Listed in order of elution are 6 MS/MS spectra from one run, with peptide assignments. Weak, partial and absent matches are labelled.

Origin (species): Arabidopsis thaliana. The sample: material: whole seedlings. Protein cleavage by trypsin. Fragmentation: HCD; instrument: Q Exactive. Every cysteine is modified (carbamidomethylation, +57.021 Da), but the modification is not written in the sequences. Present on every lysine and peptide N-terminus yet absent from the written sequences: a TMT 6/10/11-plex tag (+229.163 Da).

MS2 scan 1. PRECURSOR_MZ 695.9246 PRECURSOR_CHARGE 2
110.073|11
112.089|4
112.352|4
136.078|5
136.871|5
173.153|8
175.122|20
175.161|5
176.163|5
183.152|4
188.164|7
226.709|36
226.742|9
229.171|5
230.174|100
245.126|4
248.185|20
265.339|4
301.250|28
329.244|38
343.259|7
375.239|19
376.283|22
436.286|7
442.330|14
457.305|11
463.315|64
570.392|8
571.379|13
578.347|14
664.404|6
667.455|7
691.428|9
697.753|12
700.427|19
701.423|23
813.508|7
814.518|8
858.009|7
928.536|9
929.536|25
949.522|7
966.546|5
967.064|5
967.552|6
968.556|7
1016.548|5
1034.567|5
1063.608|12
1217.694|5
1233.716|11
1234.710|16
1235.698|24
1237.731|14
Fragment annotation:
- y1 +K, 376.283
- y2 +S, 463.315
- y3 +N[Deamidated], 578.347
- y4 +L, 691.428
- y6 +EE, 949.522
- b1 +V, 329.244
- b2 +I, 442.330
- b3 +E, 571.379
- b4 +E, 700.427
- b5 +L, 813.508
- b6 +N[Deamidated], 928.536
- a1, 301.250
- cleaved tag, 230.174
Suggested sequence: VIEELN[Deamidated]SK
Estimated probability: 0.99
Share of listed intensity explained: 46%
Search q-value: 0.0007

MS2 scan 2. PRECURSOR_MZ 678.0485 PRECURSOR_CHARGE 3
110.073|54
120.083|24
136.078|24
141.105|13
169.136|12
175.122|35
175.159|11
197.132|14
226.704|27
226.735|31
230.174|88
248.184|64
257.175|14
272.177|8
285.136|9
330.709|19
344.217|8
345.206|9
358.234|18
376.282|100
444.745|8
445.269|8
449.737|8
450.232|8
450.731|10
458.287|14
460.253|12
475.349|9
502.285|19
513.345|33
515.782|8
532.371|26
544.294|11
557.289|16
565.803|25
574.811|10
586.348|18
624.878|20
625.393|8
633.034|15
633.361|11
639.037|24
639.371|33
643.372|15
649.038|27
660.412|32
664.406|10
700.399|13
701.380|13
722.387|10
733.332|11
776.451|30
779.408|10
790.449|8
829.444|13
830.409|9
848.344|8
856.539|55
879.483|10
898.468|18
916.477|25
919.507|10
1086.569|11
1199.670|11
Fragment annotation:
- y1 +K, 376.282
- y2 +V, 475.349
- y3 +G, 532.371
- y5 +DE, 776.451
- y8++ +GAV, 502.285
- b1 +D, 345.206
- b2 +L, 458.287
- b3 +Q, 586.348
- b4 +N[Deamidated], 701.380
- b5 +Q, 829.444
- b6 +S, 916.477
- b8 +LG, 1086.569
- y13-NH3++, 779.408
- b6-H2O, 898.468
- cleaved tag, 230.174
Suggested sequence: DLQN[Deamidated]QSLGAVDEGVK
Estimated probability: 0.80
Other contenders: DLQNQ[Deamidated]SLGAVDEGVK (confidence 0.15)
Localization is not certain.

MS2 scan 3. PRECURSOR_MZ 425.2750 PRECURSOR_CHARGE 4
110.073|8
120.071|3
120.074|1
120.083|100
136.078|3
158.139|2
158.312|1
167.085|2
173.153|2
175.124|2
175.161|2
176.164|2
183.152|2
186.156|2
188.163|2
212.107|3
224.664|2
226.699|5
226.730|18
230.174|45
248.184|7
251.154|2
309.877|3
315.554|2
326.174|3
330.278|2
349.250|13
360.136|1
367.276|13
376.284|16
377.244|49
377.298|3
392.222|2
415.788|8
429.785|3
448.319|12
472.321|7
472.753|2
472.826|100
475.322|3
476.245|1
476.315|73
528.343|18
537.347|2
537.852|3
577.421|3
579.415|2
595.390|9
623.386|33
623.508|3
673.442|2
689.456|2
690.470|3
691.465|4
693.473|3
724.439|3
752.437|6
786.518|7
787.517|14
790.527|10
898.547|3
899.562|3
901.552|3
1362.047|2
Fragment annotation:
- y1 +K, 376.284
- y2++ +K, 367.276
- y4++ +PN, 472.826
- y4+++, 315.554
- y5++ +E, 537.347
- b1 +F, 377.244
- b2 +V, 476.315
- b3 +F, 623.386
- b4 +E, 752.437
- y3-NH3++, 415.788
- y5-H2O++, 528.343
- a1, 349.250
- a2, 448.319
- a3, 595.390
- a4, 724.439
- internal PN, 212.107
- internal NK, 472.321
- immonium F, 120.083
- cleaved tag, 230.174
- y5++ M+1, 537.852
Suggested sequence: FVFEPNKK picked at isotope +2
Estimated probability: 0.99
Share of listed intensity explained: 77%
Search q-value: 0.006

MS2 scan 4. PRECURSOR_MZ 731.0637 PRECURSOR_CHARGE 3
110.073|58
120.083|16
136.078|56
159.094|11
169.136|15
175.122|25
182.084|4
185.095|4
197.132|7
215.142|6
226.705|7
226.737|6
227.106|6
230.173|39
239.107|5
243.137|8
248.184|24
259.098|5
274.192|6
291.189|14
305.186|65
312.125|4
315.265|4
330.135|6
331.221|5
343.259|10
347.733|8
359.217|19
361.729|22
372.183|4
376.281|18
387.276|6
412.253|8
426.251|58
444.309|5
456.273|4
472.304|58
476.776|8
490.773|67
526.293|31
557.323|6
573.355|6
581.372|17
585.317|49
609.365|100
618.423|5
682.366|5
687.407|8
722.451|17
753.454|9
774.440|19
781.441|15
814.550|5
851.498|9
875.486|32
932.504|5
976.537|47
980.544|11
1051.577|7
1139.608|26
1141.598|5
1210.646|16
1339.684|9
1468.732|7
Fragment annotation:
- y1 +R, 175.122
- y2 +V, 274.192
- y3 +I, 387.276
- y4 +W, 573.355
- y5 +N, 687.407
- y6 +S, 774.440
- y7 +T, 875.486
- y8 +T, 976.537
- y9 +Y, 1139.608
- y10 +A, 1210.646
- y11 +E, 1339.684
- y12 +E, 1468.732
- b1 +L, 343.259
- b2 +E, 472.304
- b3 +H, 609.365
- b3++, 305.186
- b4 +L, 722.451
- b4++, 361.729
- b5 +E, 851.498
- b5++, 426.251
- b6 +E, 980.544
- b6++, 490.773
- b7 +A, 1051.577
- b7++, 526.293
- a1, 315.265
- a2, 444.309
- a3, 581.372
- internal LE-CO, 215.142
- internal LE, 243.137
- internal EE, 259.098
- internal EEA-H2O, 312.125
- internal EEA, 330.135
- internal LEE, 372.183
- immonium H, 110.073
- immonium Y, 136.078
- immonium W, 159.094
- cleaved tag, 230.173
Suggested sequence: LEHLEEAYTTSNWIVR picked at isotope +1
Estimated probability: 0.99
Share of listed intensity explained: 76%
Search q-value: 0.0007

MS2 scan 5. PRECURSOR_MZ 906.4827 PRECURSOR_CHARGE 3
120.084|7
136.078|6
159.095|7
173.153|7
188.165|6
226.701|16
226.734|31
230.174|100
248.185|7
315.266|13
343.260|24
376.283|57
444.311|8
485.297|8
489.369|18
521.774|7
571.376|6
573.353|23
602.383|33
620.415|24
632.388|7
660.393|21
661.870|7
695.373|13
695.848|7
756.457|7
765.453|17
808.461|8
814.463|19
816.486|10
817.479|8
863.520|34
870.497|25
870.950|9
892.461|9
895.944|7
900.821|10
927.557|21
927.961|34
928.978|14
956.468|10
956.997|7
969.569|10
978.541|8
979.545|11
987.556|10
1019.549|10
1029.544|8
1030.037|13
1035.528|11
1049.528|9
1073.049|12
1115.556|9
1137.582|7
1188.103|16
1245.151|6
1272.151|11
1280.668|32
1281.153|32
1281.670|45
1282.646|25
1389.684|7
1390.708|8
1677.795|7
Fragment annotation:
- y1 +K, 376.283
- y2 +I, 489.369
- y3 +M, 620.415
- y5 +GW, 863.520
- y6 +D, 978.541
- y9 +PYE[Cation:Na], 1389.684
- y12 +NSS, 1677.795
- y13++ +I, 895.944
- y16++ +PGL, 1029.544
- y17++ +S, 1073.049
- y18++ +E, 1137.582
- y19++ +T, 1188.103
- b1 +L, 343.260
- b2 +T, 444.311
- b3 +E, 573.353
- b4 +S, 660.393
- b6 +PG, 814.463
- b7 +L, 927.557
- a1, 315.266
- a4, 632.388
- p-NH3+++, 900.821
- immonium Y, 136.078
- immonium W, 159.095
- cleaved tag, 230.174
- y16++ M+1, 1030.037
- y9 M+1, 1390.708
Suggested sequence: LTESPGLINSSPYEDGWMIK plus a sodium ion in place of a proton (+21.982 Da), site not determined
Estimated probability: 0.90

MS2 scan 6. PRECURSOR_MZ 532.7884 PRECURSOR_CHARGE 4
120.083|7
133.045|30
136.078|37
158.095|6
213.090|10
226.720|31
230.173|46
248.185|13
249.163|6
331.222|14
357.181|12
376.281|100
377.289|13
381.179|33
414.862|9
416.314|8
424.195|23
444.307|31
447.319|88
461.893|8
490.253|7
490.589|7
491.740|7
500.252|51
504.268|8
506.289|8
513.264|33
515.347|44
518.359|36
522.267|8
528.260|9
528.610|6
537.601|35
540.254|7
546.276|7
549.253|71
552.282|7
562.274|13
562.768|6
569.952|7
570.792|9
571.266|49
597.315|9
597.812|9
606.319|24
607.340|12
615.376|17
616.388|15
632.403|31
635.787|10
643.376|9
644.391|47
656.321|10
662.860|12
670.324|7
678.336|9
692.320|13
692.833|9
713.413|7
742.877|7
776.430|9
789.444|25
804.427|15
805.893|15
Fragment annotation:
- y1 +K, 376.281
- y2 +A, 447.319
- y3 +A, 518.359
- y4 +N, 632.403
- y9++, 606.319
- y10++ +L, 662.860
- y11++ +C, 742.877
- b1 +T, 331.222
- b2 +I, 444.307
- b3 +A, 515.347
- b4 +E, 644.391
- b5 +C, 804.427
- y4-NH3, 615.376
- y9-H2O++, 597.315
- y9-NH3++, 597.812
- a2, 416.314
- a4, 616.388
- a5, 776.430
- immonium C(cam), 133.045
- cleaved tag, 230.173
- y1 M+1, 377.289
Suggested sequence: TIAECLADELINAAK, carrying a calcium ion in place of two protons (+37.947 Da) at an undetermined site
Estimated probability: 0.90